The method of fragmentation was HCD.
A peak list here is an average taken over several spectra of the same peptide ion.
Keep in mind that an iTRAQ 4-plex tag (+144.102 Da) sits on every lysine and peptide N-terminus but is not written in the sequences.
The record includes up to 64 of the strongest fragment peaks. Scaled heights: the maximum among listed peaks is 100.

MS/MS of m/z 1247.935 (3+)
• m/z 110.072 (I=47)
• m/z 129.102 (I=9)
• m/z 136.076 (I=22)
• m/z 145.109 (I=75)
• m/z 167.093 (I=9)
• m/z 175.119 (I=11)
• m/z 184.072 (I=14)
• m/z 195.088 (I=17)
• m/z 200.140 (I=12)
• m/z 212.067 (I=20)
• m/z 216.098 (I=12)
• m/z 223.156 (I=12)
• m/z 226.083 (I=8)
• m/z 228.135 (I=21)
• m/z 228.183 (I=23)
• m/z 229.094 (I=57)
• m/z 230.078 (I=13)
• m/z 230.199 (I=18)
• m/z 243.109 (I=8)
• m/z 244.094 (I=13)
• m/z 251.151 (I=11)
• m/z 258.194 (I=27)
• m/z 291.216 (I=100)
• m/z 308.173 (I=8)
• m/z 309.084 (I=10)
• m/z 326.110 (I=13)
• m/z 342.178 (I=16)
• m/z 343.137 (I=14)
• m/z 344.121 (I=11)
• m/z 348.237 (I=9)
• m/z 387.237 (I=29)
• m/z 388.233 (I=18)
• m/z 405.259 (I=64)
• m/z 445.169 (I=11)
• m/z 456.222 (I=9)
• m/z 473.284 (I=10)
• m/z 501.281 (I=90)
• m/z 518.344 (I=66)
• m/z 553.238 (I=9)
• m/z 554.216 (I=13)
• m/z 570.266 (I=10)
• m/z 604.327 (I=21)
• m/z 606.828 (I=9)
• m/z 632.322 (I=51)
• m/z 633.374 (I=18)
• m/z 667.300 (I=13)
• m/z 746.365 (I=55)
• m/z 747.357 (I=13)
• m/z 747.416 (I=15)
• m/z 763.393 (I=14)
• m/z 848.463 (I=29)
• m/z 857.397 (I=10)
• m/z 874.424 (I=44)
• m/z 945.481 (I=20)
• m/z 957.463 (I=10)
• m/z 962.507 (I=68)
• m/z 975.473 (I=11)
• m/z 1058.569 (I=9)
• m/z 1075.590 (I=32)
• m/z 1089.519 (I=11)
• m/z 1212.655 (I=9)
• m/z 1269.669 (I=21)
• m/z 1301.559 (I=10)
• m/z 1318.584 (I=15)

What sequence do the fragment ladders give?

Precursor (3+) at m/z 1247.935: neutral mass 3740.783 Da.

y ions: C-terminus first, starting mass water plus a proton (19.018):
y1 291.216: +272.198 = K(+144.10)
y2 405.259: +114.043 = N
y3 518.344: +113.085 = L/I
y4 633.374: +115.030 = D
y5 747.416: +114.042 = N
y6 848.463: +101.047 = T
y7 962.507: +114.044 = N
y8 1075.590: +113.083 = L/I
y9 1212.655: +137.065 = H
y10 1269.669: +57.014 = G
Taking the last y ion from MH+ leaves 2472.12 = a gap (residues unknown)

In the b series, reading runs from the N-terminus and begins at a proton (1.007):
b1 258.194: +257.187 = L/I with the terminal +144.10
b2 387.237: +129.043 = E
b3 501.281: +114.044 = N
b4 632.322: +131.041 = M
b5 746.365: +114.043 = N
b6 874.424: +128.059 = Q
b7 975.473: +101.049 = T
b8 1089.519: +114.046 = N
b10 1318.584: +229.065 = possibly D + N (order not shown)

Given the precursor mass, the b ion at 1318.584 and the y ion at 1269.669 break bonds that are 1154.54 apart: a gap (residues unknown)

Combined: LENMNQTN[gap 229.065][gap 1154.54]GHLNTNDLNK. These steps give only the mass of each gap. Each L may be isoleucine.

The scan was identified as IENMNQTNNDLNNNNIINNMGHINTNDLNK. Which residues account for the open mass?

229.065 = ND (calculated 229.070)
1154.54 = LNNNNIINNM (calculated 1154.550)
The peptide's calculated mass is 3740.784 Da.

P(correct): 0.99
Fragment ions: y1+ at 291.22, y2+ at 405.26, y3+ at 518.34, y4+ at 633.37, y5+ at 747.42, y6+ at 848.46, y7+ at 962.51, y8+ at 1075.59, y9+ at 1212.66, y9++ at 606.83, y10+ at 1269.67, b1+ at 258.19, b2+ at 387.24, b3+ at 501.28, b4+ at 632.32, b5+ at 746.37, b6+ at 874.42, b7+ at 975.47, b8+ at 1089.52, b10+ at 1318.58, y2-NH3+ at 388.23, y7-NH3+ at 945.48, y8-NH3+ at 1058.57, b6-NH3+ at 857.40, b7-H2O+ at 957.46, b10-NH3+ at 1301.56, a1+ at 230.20, a3+ at 473.28, a4+ at 604.33, int(GH-CO) at 167.09, int(GH) at 195.09, int(LN-CO) at 200.14, int(TN) at 216.10, int(HI-CO) at 223.16, int(EN-H2O) at 226.08, int(LN) at 228.14, int(NN) at 229.09, int(ND) at 230.08, int(NQ) at 243.11, int(EN) at 244.09, int(HI) at 251.15, int(GHI) at 308.17, int(LNN) at 342.18, int(NNN) at 343.14, int(NND) at 344.12, int(TNND) at 445.17, int(LNNN) at 456.22, Imm-H at 110.07, intact tag at 145.11, b5+ 13C at 747.36